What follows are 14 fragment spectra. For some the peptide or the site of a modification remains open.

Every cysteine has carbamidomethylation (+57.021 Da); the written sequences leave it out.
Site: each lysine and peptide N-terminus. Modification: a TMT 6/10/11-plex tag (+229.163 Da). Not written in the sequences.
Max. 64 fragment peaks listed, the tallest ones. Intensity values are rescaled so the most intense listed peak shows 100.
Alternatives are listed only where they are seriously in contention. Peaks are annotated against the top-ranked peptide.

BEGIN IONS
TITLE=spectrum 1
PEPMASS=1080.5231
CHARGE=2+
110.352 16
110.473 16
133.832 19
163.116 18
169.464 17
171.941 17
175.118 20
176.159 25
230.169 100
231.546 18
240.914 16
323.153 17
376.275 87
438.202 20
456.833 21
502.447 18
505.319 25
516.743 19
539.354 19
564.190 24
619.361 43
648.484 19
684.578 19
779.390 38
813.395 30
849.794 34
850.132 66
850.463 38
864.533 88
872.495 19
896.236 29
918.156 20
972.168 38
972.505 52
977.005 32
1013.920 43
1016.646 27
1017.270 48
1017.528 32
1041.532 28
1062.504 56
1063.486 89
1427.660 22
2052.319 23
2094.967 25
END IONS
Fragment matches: none
Leading candidate: none found
Neutral mass: 2159.032 Da

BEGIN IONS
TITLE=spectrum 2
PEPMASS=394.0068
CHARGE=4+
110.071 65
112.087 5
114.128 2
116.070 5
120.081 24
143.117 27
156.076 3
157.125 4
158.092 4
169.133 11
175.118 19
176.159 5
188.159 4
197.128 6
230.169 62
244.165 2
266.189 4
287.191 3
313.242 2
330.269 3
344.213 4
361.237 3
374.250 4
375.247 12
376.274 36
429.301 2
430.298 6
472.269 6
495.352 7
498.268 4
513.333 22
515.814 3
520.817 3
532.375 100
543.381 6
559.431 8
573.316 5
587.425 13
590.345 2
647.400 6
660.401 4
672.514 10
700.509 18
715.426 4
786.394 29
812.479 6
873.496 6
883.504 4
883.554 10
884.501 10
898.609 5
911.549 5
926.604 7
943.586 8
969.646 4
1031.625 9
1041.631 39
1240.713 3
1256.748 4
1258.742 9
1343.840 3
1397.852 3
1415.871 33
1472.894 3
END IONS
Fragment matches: 175.12 y1+, 532.38 y2+, 647.40 y3+, 873.50 y5+, 587.43 b1+, 700.51 b2+, 926.60 b4+, 1041.63 b5+, 158.09 y1-NH3+, 559.43 a1+, 672.51 a2+, 898.61 a4+, 112.09 immonium R-NH3, 230.17 intact tag
Leading candidate: KLPEDKR
Confidence: probable
Calculated monoisotopic mass: 1571.9968 Da
Bonds covered: 5 of 6
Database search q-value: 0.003
Neutral mass: 1571.998 Da

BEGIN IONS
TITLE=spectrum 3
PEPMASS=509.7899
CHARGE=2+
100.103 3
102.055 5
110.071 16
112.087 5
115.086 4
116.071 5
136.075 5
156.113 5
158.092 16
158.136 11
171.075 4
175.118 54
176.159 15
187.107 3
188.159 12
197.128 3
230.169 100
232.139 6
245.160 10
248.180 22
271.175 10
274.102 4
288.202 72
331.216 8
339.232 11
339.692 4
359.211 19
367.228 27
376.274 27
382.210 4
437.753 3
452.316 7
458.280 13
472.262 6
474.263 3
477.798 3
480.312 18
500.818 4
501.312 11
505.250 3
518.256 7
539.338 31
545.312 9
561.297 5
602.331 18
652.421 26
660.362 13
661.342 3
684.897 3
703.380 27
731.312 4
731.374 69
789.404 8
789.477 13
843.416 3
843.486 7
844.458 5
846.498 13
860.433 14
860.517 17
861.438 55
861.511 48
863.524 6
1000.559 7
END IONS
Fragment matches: 175.12 y1+, 288.20 y2+, 474.26 y4+, 561.30 y5+, 660.36 y6+, 359.21 b1+, 458.28 b2+, 545.31 b3+, 602.33 b4+, 731.37 b5+, 844.46 b6+, 158.09 y1-NH3+, 271.18 y2-NH3+, 331.22 a1+, 703.38 a5+, 274.10 internal SGE, 102.06 immonium E, 112.09 immonium R-NH3, 230.17 intact tag
Leading candidate: EVSGEIR
Confidence: probable
Calculated monoisotopic mass: 1017.5658 Da
Bonds covered: 6 of 6
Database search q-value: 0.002
Neutral mass: 1017.565 Da

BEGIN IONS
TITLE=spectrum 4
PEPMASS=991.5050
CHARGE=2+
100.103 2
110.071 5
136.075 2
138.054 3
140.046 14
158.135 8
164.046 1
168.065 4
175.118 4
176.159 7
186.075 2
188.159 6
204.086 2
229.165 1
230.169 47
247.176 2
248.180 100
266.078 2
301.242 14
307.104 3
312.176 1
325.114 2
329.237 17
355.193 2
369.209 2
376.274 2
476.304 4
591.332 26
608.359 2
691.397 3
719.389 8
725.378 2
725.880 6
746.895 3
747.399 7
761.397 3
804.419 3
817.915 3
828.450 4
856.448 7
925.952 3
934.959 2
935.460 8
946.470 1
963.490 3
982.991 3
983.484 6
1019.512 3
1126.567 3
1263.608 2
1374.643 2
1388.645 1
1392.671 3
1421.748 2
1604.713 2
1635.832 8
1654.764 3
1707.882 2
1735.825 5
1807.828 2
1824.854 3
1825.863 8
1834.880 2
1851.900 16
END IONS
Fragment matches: none
Leading candidate: no confident match
Neutral mass: 1980.995 Da

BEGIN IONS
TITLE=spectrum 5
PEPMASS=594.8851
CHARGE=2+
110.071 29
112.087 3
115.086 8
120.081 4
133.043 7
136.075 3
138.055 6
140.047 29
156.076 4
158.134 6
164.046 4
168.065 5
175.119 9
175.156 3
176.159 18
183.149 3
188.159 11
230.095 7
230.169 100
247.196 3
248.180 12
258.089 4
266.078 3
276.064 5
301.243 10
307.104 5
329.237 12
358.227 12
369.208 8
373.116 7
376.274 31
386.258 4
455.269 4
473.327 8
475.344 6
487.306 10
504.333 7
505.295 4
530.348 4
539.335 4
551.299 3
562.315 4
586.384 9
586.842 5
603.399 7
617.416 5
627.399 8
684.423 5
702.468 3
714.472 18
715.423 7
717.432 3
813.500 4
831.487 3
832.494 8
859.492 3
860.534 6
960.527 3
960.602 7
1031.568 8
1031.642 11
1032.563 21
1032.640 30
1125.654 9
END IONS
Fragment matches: 376.27 y1+, 475.34 y2+, 603.40 y3+, 702.47 y4+, 860.53 y6+, 329.24 b1+, 386.26 b2+, 487.31 b3+, 813.50 b6+, 301.24 a1+, 230.17 intact tag
Leading candidate: VGTVQVK
Confidence: probable
Calculated monoisotopic mass: 1187.7644 Da
Bonds covered: 6 of 6
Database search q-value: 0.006
Neutral mass: 1187.756 Da

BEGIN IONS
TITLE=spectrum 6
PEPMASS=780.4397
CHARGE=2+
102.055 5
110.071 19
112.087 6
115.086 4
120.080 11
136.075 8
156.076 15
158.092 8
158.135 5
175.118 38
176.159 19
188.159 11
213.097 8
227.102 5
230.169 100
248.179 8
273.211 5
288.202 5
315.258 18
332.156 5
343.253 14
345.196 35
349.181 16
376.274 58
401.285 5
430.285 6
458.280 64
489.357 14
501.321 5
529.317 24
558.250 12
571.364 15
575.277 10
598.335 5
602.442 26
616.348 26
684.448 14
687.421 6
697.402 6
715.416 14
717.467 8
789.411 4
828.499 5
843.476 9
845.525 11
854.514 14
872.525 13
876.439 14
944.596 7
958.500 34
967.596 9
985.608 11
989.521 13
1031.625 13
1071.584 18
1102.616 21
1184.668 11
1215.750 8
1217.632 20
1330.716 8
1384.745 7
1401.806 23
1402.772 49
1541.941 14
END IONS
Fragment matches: 175.12 y1+, 349.18 y3+, 575.28 y5+, 789.41 y7+, 876.44 y8+, 989.52 y9+, 1102.62 y10+, 1217.63 y11+, 343.25 b1+, 458.28 b2+, 571.36 b3+, 684.45 b4+, 872.53 b6+, 985.61 b7+, 158.09 y1-NH3+, 332.16 y3-NH3+, 558.25 y5-NH3+, 854.51 b6-H2O+, 967.60 b7-H2O+, 315.26 a1+, 430.29 a2+, 102.06 immonium E, 112.09 immonium R-NH3, 230.17 intact tag
Leading candidate: IDLLSTLPESSR
Confidence: probable
Calculated monoisotopic mass: 1558.8769 Da
Bonds covered: 9 of 11
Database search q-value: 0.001
Neutral mass: 1558.865 Da

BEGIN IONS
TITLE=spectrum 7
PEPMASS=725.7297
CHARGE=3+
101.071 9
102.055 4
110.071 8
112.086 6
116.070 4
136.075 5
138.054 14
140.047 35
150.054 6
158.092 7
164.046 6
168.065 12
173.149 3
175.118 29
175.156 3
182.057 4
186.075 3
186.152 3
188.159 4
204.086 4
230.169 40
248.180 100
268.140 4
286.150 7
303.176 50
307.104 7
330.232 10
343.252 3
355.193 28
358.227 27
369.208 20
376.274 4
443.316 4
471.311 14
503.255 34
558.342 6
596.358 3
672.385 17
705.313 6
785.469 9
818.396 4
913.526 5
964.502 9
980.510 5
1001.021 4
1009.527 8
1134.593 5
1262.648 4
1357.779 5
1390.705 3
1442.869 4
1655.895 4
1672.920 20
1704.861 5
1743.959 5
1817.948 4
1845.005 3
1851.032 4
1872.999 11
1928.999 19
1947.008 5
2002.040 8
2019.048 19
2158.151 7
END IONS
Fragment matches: none
Leading candidate: unknown
Neutral mass: 2174.167 Da

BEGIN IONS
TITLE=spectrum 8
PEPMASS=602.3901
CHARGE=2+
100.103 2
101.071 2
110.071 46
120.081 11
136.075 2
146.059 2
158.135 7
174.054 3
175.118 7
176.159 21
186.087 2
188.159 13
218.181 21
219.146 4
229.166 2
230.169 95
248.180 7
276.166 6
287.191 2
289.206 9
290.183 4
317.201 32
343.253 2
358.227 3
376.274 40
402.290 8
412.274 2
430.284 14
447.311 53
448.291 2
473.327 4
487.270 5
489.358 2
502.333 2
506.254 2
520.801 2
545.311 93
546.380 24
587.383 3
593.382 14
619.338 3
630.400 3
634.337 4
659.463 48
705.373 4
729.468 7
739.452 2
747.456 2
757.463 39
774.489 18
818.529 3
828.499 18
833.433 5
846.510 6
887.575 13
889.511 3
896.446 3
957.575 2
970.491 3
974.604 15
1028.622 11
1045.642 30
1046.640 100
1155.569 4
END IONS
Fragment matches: 376.27 y1+, 447.31 y2+, 546.38 y3+, 659.46 y4+, 774.49 y5+, 887.58 y6+, 317.20 b1+, 430.28 b2+, 545.31 b3+, 757.46 b5+, 828.50 b6+, 412.27 b2-H2O+, 739.45 b5-H2O+, 289.21 a1+, 402.29 a2+, 729.47 a5+, 593.38 prec-H2O++, 230.17 intact tag
Leading candidate: SLDLVAK
Confidence: probable
Calculated monoisotopic mass: 1202.7640 Da
Bonds covered: 6 of 6
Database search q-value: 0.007
Neutral mass: 1202.766 Da

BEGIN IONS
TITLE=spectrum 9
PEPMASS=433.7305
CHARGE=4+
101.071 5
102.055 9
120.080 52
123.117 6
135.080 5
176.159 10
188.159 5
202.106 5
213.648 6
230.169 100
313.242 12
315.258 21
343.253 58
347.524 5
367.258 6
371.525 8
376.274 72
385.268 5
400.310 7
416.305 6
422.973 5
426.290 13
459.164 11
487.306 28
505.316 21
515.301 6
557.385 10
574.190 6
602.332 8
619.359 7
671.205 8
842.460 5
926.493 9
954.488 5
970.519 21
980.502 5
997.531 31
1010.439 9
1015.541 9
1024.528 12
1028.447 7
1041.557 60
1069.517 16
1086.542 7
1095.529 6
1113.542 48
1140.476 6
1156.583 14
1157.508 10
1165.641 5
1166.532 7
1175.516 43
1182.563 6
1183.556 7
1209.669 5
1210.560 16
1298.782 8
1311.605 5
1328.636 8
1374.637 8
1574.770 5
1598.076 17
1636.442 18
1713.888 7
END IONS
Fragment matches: none
Leading candidate: no reliable match
Neutral mass: 1730.893 Da

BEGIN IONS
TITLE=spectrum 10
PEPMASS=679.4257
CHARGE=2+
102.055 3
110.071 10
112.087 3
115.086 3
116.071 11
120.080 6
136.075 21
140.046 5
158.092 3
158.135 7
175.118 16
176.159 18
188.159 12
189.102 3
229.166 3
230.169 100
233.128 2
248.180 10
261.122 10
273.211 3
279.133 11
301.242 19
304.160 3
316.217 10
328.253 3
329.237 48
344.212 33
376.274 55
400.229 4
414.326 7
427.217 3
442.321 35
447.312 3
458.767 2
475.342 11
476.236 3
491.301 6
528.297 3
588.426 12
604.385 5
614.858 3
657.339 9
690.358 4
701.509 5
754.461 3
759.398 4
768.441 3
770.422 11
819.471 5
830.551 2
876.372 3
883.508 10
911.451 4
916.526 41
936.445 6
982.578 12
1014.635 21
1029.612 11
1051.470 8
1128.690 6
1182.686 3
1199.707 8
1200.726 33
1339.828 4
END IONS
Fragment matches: 376.27 y1+, 491.30 y2+, 604.39 y3+, 819.47 y5+, 916.53 y6+, 458.77 y6++, 1029.61 y7+, 329.24 b1+, 442.32 b2+, 754.46 b5+, 982.58 b7+, 301.24 a1+, 414.33 a2+, 230.17 intact tag
Leading candidate: VIPSQLDK
Confidence: likely
Neutral mass: 1356.837 Da

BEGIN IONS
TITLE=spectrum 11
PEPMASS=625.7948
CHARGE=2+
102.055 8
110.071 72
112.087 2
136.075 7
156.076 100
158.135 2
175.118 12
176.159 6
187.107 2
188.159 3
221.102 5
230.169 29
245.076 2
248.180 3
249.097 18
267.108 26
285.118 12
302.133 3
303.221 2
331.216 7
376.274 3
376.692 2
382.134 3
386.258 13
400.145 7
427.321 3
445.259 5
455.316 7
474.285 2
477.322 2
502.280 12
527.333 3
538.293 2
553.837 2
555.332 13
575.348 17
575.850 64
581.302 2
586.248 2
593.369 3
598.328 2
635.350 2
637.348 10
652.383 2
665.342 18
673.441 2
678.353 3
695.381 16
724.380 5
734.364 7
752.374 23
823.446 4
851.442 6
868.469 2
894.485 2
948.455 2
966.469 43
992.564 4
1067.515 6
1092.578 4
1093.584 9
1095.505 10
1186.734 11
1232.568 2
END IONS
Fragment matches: none
Leading candidate: none found
Neutral mass: 1249.575 Da

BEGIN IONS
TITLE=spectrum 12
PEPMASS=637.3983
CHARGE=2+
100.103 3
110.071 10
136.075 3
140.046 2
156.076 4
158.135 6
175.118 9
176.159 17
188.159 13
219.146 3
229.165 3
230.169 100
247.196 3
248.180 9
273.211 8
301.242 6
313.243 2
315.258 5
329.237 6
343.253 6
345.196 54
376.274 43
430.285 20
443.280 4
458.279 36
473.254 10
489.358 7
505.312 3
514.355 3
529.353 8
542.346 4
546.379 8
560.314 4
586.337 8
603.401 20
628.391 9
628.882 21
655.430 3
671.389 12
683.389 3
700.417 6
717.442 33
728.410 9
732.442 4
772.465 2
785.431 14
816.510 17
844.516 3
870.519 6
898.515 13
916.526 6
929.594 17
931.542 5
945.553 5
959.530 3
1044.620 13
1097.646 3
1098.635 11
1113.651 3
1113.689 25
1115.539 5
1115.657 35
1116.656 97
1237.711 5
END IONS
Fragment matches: 376.27 y1+, 489.36 y2+, 546.38 y3+, 603.40 y4+, 717.44 y5+, 816.51 y6+, 929.59 y7+, 345.20 b1+, 458.28 b2+, 671.39 b4+, 728.41 b5+, 785.43 b6+, 898.52 b7+, 700.42 y5-NH3+, 430.29 a2+, 529.35 a3+, 870.52 a7+, 628.39 prec-H2O++, 628.88 prec-NH3++, 230.17 intact tag
Leading candidate: DLVNGGLK
Confidence: confident
Calculated monoisotopic mass: 1272.7807 Da
Bonds covered: 7 of 7
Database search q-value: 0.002
Neutral mass: 1272.782 Da

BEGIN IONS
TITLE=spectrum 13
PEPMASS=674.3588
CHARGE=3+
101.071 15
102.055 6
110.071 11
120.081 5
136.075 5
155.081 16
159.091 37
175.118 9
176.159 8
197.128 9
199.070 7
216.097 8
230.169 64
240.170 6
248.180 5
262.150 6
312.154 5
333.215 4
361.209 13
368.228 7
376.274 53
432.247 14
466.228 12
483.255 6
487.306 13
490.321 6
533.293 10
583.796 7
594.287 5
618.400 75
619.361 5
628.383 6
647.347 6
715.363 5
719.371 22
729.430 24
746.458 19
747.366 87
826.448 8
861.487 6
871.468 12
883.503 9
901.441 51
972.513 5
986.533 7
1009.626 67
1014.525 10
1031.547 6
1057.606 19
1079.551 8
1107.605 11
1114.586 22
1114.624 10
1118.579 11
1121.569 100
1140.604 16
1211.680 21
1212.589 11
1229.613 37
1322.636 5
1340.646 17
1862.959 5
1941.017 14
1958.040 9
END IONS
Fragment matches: none
Leading candidate: none found
Neutral mass: 2020.055 Da

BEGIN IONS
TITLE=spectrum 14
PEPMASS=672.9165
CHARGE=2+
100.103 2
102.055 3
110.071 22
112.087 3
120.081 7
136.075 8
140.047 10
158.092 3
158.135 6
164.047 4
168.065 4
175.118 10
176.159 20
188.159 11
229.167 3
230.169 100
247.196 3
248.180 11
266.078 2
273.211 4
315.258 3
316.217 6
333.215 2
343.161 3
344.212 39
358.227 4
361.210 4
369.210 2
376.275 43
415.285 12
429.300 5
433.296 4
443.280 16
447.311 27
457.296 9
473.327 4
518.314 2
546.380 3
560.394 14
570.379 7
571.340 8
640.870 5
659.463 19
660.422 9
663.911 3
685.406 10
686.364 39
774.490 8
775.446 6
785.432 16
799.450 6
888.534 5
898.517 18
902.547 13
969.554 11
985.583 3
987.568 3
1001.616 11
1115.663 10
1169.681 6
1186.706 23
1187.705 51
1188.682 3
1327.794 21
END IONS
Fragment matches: 376.28 y1+, 447.31 y2+, 560.39 y3+, 659.46 y4+, 774.49 y5+, 902.55 y6+, 1001.62 y7+, 344.21 b1+, 443.28 b2+, 571.34 b3+, 686.36 b4+, 785.43 b5+, 898.52 b6+, 969.55 b7+, 429.30 y2-H2O+, 316.22 a1+, 415.29 a2+, 663.91 prec-H2O++, 343.16 internal VQD, 230.17 intact tag
Leading candidate: NVQDVLAK
Confidence: probable
Calculated monoisotopic mass: 1343.8178 Da
Bonds covered: 7 of 7
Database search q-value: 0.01
Neutral mass: 1343.818 Da

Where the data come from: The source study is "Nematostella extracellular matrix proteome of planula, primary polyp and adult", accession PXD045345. Sample species: Nematostella vectensis. Enzymatic digestion was performed using trypsin. The instrument in this experiment was Q Exactive.